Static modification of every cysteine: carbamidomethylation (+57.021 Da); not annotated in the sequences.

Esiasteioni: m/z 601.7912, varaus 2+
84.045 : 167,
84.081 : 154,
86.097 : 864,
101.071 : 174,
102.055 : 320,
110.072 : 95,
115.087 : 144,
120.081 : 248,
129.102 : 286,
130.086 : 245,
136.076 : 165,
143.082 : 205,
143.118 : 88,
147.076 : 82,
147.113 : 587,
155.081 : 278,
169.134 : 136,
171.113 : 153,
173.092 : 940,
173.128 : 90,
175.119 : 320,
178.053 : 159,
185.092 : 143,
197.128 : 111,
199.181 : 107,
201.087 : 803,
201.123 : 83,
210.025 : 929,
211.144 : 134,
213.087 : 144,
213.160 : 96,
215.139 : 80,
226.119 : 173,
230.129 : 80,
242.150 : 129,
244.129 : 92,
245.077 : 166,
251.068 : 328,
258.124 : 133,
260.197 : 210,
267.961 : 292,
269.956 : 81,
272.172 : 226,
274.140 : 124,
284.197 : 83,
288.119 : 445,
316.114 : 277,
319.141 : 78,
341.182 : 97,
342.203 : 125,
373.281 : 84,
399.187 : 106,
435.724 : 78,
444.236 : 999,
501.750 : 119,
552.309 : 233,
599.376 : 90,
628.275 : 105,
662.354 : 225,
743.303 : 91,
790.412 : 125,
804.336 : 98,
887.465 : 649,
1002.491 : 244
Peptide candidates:
#1 AEDPQCELIK [near certain, 99%]
Theoretical neutral mass: 1201.5649 Da
Matched intensity: 59%
Bond coverage: 7 of 9
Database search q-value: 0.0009
Taxon: Porites lobata
Residues the ladder does not order: A1-E2, C6-E7
Labelled peaks:
y7 2+	444.236
a2	173.092
imm. L/I	86.097
b2	201.087
y7	887.465
y1	147.113
a3	288.119
imm. E	102.055
y1-H2O	129.102
b3	316.114
y1-NH3	130.086
y8	1002.491
y5	662.354
y2	260.197
imm. Q	101.071
internal-PQ	226.119
imm. E-H2O	84.045
internal-ED	245.077
imm. K-NH3	84.081
internal-DP	213.087
internal-DP-CO	185.092
y6	790.412
y8 2+	501.750
internal-PQCEL	628.275
y3	373.281
y7-NH3 2+	435.724

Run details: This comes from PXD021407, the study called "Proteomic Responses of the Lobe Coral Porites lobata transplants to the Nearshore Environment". Source organism: Porites lobata. Coral host S9 fraction in 6 M urea, centrifuged to remove zooxanthellae; reduced, alkylated, trypsin-digested; nanoLC C18 (5-35% acetonitrile, 90 min) on Q Exactive, top-20 DDA, triplicate injections, QC every 5th injection. The sample: material: coral fragment; extract: host S9 post-mitochondrial protein fraction, tryptic digest. Proteins were cut into peptides with trypsin. Spectra were recorded on Q Exactive using HCD fragmentation.